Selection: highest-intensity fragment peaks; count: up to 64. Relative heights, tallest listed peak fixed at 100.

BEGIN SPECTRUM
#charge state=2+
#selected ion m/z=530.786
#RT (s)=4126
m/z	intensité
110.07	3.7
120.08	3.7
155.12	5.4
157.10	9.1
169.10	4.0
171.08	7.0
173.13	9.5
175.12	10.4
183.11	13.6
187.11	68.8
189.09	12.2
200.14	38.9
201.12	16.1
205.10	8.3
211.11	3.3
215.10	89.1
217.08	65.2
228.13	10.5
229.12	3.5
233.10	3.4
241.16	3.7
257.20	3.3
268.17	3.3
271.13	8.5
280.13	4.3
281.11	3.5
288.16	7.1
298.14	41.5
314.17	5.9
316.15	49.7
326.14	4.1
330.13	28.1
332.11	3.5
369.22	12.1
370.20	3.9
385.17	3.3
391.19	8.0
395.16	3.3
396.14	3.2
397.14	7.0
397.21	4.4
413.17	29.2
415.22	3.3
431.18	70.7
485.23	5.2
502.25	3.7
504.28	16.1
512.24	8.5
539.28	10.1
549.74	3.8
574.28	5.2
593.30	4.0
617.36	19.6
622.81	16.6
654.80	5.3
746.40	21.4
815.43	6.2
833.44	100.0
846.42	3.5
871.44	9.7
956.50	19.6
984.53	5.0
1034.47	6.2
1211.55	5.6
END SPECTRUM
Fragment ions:
175.12 → y1 +R
391.19 → y3 +SE
504.28 → y4 +L
617.36 → y5 +I
746.40 → y6 +E
833.44 → y7 +S
228.13 → b2 +NL
815.43 → y7-H2O
211.11 → b2-NH3
298.14 → b3-NH3
539.28 → b5-H2O
200.14 → a2
Call: NLSEILSER [high, 99%]
Modified residues: none; Chemical formula: C44H77N13O17; Calculated monoisotopic mass: 1059.5560 Da; Matched intensity: 29%; Cleavages seen: 6 of 8; Protein: Band 7 domain-containing protein (g.41049, A0A1B6GIR5); Protein positions: 89-97; Measured neutral mass: 1059.557 Da

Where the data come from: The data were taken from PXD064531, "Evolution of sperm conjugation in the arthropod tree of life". Sample conditions: organism: Cuerna striata; material: spermatostyles (pooled from several males); extract: SDS-PAGE gel slice, in-gel tryptic digest; fraction: gel slice 3. The sample was digested using trypsin. The mass spectrometer used for acquisition was Orbitrap Fusion Lumos.